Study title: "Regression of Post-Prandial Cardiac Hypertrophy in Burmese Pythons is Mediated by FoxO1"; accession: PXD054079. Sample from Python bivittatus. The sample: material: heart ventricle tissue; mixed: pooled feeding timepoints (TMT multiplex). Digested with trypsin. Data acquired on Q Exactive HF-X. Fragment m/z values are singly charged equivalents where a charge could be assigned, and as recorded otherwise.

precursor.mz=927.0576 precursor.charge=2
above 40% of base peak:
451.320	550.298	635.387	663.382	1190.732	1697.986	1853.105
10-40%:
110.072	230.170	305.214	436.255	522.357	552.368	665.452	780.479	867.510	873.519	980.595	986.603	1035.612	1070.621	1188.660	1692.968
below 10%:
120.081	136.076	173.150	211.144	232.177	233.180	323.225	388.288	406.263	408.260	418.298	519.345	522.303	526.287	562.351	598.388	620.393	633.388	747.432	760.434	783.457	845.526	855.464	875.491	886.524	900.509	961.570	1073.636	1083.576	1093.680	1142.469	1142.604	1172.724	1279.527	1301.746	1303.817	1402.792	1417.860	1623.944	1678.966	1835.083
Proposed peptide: [+304.2071]-MNIPLLSDLTK[+304.2071] - secure
PTMs: a TMTpro tag on the N-terminus and a TMTpro tag on K11
Elemental formula: C71[13C]14H147N15[15N]4O23S
Calculated monoisotopic mass: 1852.0989 Da
Precursor mass error: +0.9 ppm
Backbone bonds with an ion: 10 of 10
Organism: Python bivittatus
Neutral mass: 1852.101 Da
Specificity: one end was not made by the enzyme
Order taken from the database: none
What each peak is:
* 451.320 = y1
* 552.368 = y2
* 665.452 = y3
* 780.479 = y4
* 867.510 = y5
* 980.595 = y6
* 1093.680 = y7
* 1190.732 = y8
* 1303.817 = y9
* 1417.860 = y10
* 436.255 = b1
* 550.298 = b2
* 663.382 = b3
* 760.434 = b4
* 873.519 = b5
* 986.603 = b6
* 1073.636 = b7
* 1188.660 = b8
* 1301.746 = b9
* 1402.792 = b10
* 1172.724 = y8-18
* 408.260 = a1
* 522.303 = a2
* 635.387 = a3
* 845.526 = a5
* 1853.105 = precursor
* 211.144 = internal IP
* 526.287 = internal PLLSD
* 305.214 = intact tag